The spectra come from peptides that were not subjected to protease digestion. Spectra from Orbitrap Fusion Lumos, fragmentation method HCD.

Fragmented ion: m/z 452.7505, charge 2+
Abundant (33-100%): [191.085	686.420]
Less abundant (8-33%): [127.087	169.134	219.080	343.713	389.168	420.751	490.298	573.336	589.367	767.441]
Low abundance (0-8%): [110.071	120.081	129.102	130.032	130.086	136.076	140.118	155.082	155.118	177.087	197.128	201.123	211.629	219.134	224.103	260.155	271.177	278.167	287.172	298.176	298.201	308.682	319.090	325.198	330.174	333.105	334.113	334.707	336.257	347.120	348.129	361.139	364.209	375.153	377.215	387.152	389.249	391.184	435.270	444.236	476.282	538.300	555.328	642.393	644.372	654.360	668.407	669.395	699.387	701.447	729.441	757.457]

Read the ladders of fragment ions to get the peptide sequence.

The neutral mass of the precursor (m/z 452.7505, 2+) is 903.486 Da.

Reading the y ions from the C-terminus, with water plus a proton (19.018) as the start:
y(n) 389.249: +370.231 = residues left unassigned
y(n) 490.298: +101.049 = T
y(n) 589.367: +99.069 = V
y(n) 686.420: +97.053 = P
y(n) 757.457: +71.037 = A
The last y ion falls 147.04 short of MH+, which corresponds to M(+15.99)

These steps get as far as M[+15.9949]APVT[370.231], leaving the gaps open.

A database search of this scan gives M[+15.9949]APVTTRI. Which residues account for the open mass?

370.231 Da is TRI, whose residues add up to 370.233.
The whole peptide comes to 903.485 Da, against 903.486 measured.

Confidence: almost certain
Interpreted peaks: y6 at 686.420 | a2 at 191.085 | y4 at 490.298 | y6 2+ at 343.713 | b2 at 219.080 | precursor-CH4SO 2+ at 420.751 | y5 at 589.367 | int. PV-CO at 169.134 | y7 at 757.457 | int. PV at 197.128 | y6-NH3 at 669.395 | precursor-NH3 2+ at 444.236 | y6-H2O 2+ at 334.707 | b2-CH4SO at 155.082 | y3 at 389.249 | int. PVTTR at 555.328 | int. VT at 201.123 | y6-H2O at 668.407 | int. PVT at 298.176 | y2-NH3 at 271.177